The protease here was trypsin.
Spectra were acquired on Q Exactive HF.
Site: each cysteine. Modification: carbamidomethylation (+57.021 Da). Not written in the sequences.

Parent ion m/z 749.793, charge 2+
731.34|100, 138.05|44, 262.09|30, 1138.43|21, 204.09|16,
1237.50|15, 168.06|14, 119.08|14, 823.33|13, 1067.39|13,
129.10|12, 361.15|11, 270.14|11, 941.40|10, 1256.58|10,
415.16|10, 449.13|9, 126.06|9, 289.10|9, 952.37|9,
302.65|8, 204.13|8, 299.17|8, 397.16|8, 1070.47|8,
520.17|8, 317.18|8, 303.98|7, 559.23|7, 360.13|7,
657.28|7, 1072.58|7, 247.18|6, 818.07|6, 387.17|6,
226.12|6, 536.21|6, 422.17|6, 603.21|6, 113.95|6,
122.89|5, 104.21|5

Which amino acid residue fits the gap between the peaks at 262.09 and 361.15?
The residue mass of valine (V) is 99.07, which matches the gap of 99.06.

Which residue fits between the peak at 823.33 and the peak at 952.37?
Gap of 129.04 observed, consistent with residue mass 129.04 for glutamate (E).

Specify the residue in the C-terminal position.
Lysine, written K.

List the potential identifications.
TCVADESAENCDK, probability 99%

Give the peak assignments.
422.17	y3
536.21	y4
823.33	y7
952.37	y8
1067.39	y9
1138.43	y10
1237.50	y11
262.09	b2
361.15	b3
129.10	y1-H2O
360.13	y6-NH3^2+

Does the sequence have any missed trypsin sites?
None were missed.

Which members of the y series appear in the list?
y3, y4, y7, y8, y9, y10 and y11.

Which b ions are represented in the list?
b2 and b3.